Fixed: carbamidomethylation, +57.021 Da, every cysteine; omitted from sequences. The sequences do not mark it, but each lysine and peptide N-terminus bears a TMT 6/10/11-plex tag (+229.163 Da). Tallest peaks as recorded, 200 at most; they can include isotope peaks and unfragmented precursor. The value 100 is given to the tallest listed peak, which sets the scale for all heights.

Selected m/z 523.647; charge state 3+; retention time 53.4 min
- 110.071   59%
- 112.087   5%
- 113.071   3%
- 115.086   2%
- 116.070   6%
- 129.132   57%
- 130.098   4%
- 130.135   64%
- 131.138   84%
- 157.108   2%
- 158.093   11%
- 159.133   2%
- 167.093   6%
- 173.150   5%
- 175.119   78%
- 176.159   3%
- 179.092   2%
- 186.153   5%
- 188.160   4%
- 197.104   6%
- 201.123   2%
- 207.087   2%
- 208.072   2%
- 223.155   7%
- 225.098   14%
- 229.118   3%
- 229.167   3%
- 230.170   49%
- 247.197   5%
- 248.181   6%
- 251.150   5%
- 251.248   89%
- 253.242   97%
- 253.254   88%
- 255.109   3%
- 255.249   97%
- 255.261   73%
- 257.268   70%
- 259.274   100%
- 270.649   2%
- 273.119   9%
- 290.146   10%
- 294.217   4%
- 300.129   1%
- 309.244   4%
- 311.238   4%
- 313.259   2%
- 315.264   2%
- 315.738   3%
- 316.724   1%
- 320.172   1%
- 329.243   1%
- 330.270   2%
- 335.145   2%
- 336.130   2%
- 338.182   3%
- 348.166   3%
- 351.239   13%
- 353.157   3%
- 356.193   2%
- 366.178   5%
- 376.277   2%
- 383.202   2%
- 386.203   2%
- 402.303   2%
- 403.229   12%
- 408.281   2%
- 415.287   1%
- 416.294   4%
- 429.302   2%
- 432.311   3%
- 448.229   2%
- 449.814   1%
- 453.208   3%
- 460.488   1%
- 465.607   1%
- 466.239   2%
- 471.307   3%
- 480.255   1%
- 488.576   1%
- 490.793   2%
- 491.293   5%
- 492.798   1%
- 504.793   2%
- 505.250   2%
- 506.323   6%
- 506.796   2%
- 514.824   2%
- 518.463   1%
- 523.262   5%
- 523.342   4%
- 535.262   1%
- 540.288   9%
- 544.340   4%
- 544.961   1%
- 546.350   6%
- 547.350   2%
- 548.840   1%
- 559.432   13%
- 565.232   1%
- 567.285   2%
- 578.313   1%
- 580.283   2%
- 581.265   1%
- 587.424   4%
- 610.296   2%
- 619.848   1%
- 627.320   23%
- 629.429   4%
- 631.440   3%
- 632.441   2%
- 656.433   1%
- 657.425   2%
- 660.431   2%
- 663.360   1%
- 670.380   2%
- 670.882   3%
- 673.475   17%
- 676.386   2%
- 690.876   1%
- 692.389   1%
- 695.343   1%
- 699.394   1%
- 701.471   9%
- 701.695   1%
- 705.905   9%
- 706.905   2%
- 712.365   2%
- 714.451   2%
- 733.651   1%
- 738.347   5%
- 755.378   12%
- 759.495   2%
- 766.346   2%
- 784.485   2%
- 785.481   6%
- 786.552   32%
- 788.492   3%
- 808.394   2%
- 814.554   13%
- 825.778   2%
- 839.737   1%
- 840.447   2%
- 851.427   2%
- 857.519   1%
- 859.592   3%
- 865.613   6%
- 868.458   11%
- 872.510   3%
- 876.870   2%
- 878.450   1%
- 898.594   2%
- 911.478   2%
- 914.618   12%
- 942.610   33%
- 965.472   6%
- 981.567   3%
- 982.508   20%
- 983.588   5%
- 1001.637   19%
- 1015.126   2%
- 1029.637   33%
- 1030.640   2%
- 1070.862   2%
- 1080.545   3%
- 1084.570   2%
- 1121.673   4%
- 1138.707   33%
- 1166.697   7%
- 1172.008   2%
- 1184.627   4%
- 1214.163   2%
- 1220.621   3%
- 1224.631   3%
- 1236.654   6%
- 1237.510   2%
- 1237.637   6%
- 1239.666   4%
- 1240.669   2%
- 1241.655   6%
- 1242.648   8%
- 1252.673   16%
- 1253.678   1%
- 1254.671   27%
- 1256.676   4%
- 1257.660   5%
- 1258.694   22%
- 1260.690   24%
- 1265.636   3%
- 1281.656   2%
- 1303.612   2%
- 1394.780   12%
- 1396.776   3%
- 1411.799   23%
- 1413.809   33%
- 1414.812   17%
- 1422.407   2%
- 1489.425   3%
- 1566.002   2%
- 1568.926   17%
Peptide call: KNLQSHLDR (confidence 0.99)
Modified residues: only the fixed ones
Monoisotopic mass: 1567.9200 Da
Bonds covered: 8 of 8
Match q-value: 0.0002
Measured neutral mass: 1567.919 Da
Residues the ladder does not order: none
Assigned peaks:
- 131.138: reporter ion
- 175.119: y1
- 130.135: reporter ion
- 110.071: immonium H
- 129.132: reporter ion
- 230.170: intact tag
- 1029.637: b5
- 1138.707: a6
- 942.610: b4
- 786.552: a3
- 627.320: y5
- 982.508: y8
- 1568.926: precursor
- 673.475: a2
- 351.239: b2²⁺
- 814.554: b3
- 559.432: a1
- 755.378: y6
- 914.618: a4
- 403.229: y3
- 158.093: y1-NH3
- 868.458: y7
- 290.146: y2
- 540.288: y4
- 701.471: b2
- 273.119: y2-NH3
- 1166.697: b6
- 506.323: b5-H2O²⁺
- 965.472: y8-NH3
- 112.087: immonium R-NH3
- 366.178: internal-HLD
- 738.347: y6-NH3
- 587.424: b1
- 294.217: b1²⁺
- 338.182: internal-SHL
- 453.208: internal-SHLD
- 353.157: internal-QSH
- 1030.640: b5+i
- 386.203: y3-NH3
- 610.296: y5-NH3
- 157.108: y1-H2O
- 335.145: internal-QSH-H2O
- 270.649: y4²⁺
- 466.239: internal-LQSH
- 356.193: internal-NLQ
- 851.427: y7-NH3
- 320.172: internal-SHL-H2O

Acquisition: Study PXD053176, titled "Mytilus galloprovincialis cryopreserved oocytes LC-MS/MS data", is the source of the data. Sample species: Mytilus galloprovincialis. Recorded for this sample: material: oocytes; multiplexed conditions: seawater control, DMSO 1.5 M, ethylene glycol 1.5 M, each cryoprotectant with flash freezing or monitored slow freezing; fraction: 6. Proteolysis was carried out with trypsin. For these measurements the instrument was LTQ Orbitrap Elite.